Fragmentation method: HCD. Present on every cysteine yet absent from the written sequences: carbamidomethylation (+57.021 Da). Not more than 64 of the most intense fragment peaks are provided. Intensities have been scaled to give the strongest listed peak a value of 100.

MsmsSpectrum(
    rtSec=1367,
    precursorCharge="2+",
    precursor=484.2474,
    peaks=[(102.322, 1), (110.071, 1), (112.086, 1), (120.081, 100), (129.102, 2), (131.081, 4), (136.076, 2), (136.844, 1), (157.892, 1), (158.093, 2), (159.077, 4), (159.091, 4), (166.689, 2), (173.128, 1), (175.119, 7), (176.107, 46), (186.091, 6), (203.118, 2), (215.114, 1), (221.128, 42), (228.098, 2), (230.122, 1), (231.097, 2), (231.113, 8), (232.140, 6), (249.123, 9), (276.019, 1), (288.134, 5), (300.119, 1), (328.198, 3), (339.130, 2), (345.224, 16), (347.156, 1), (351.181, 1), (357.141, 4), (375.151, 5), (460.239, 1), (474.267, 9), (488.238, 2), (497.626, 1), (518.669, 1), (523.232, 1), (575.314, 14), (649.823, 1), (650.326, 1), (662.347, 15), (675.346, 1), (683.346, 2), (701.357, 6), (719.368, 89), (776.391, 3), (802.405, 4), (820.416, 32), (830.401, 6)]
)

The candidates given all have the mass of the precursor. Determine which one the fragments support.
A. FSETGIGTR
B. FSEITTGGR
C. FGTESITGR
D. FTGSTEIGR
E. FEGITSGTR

D, i.e. FTGSTEIGR.

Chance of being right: 99%
Fragment annotation: 120.081 (imm. F), 719.368 (y7), 221.128 (a2), 820.416 (y8), 345.224 (y3), 662.347 (y6), 575.314 (y5), 249.123 (b2), 474.267 (y4), 231.113 (b2-H2O), 175.119 (y1), 232.140 (y2), 701.357 (y7-H2O), 375.151 (int(GSTE)), 288.134 (b3-H2O), 802.405 (y8-H2O), 131.081 (int(TG-CO)), 159.077 (int(TG)), 328.198 (y3-NH3), 158.093 (y1-NH3), 231.097 (int(TE)), 215.114 (y2-NH3), 351.181 (y7-H2O(2+)), 112.086 (imm. R-NH3), 347.156 (int(TGST))